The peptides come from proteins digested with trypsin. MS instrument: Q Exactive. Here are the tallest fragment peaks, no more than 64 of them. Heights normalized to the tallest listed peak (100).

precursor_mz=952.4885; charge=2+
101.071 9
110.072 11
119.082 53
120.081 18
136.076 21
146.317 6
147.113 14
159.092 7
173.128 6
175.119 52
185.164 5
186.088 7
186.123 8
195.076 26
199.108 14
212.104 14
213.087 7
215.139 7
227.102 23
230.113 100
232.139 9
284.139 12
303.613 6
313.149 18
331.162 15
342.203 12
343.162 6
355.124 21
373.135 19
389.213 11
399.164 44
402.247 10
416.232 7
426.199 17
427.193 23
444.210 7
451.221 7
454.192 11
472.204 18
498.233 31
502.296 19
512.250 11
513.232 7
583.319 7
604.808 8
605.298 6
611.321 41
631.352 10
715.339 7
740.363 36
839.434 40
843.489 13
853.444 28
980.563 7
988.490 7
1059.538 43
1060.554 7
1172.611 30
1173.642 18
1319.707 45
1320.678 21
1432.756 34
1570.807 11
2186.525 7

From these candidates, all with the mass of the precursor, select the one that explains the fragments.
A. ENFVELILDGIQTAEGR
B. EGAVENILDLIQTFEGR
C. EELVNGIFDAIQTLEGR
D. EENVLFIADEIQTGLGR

The peptide is EENVLFIADEIQTGLGR (D). Tally of matched b and y ions: 4 for A, 2 for B, 3 for C and 11 for D.

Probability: 0.99
Peak assignments: 101.071 -> imm(Q) | 120.081 -> imm(F) | 175.119 -> y1 | 232.139 -> y2 | 343.162 -> int ENV | 355.124 -> b3-H2O | 373.135 -> b3 | 402.247 -> y4 | 444.210 -> a4 | 454.192 -> b4-H2O | 472.204 -> b4 | 631.352 -> y6 | 715.339 -> b6-NH3 | 988.490 -> y9 | 1059.538 -> y10 | 1172.611 -> y11 | 1319.707 -> y12 | 1432.756 -> y13